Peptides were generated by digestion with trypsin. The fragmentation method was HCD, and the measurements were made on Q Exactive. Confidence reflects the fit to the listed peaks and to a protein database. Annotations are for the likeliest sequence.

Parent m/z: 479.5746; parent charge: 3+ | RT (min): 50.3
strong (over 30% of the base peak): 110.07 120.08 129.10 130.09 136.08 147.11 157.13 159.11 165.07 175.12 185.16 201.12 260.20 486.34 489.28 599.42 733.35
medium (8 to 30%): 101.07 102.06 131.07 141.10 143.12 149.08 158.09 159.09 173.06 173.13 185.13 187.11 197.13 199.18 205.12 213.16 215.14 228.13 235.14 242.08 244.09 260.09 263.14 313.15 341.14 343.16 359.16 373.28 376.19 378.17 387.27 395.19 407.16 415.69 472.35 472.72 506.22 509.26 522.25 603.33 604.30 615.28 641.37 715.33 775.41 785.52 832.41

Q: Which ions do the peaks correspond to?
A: 175.12 = y(1) +R, 376.19 = y(3) +NS, 489.28 = y(4) +L, 604.30 = y(5) +D, 733.35 = y(6) +E, 832.41 = y(7) +V, 263.14 = b(2) +VY, 378.17 = b(3) +D, 506.22 = b(4) +Q, 158.09 = y(1)-NH3, 359.16 = y(3)-NH3, 715.33 = y(6)-H2O, 235.14 = a(2), 343.16 = internal-DQV, 407.16 = internal-YDQ, 101.07 = imm Q, 102.06 = imm E, 136.08 = imm Y

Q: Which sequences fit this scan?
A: {"VYDQVVEDLNSR": "almost certain, 99%"}